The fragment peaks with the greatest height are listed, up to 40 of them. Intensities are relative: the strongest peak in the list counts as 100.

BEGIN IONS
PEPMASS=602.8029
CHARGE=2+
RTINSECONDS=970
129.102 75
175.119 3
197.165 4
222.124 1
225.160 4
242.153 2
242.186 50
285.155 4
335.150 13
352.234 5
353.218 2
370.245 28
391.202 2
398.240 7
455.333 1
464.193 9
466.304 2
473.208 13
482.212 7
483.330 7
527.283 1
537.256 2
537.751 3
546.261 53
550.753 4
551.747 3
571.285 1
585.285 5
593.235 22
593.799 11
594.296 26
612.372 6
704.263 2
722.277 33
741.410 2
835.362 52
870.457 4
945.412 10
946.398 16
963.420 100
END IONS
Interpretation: LKQLEEEC(cam)R
Estimated confidence: 0.99
Modified residues: carbamidomethylation on C8
Formula: C49H85N15O18S
Monoisotopic mass: 1203.5918 Da
Intensity explained: 82%
Order not shown by the fragments: none
Ion assignments: {"175.12": "y(1)", "225.16": "b(2)-NH3", "242.19": "b(2)", "335.15": "y(2)", "352.23": "b(3)-H2O", "353.22": "b(3)-NH3", "370.25": "b(3)", "455.33": "a(4)", "464.19": "y(3)", "466.30": "b(4)-NH3", "473.21": "y(7)-H2O++", "482.21": "y(7)++", "483.33": "b(4)", "537.26": "y(8)-H2O++", "537.75": "y(8)-NH3++", "546.26": "y(8)++", "593.24": "y(4)", "593.80": "p-H2O++", "594.30": "p-NH3++", "612.37": "b(5)", "704.26": "y(5)-H2O", "722.28": "y(5)", "741.41": "b(6)", "835.36": "y(6)", "870.46": "b(7)", "945.41": "y(7)-H2O", "946.40": "y(7)-NH3", "963.42": "y(7)"}

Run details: Which fragmentation method? HCD. Sample: chemically synthesised peptides.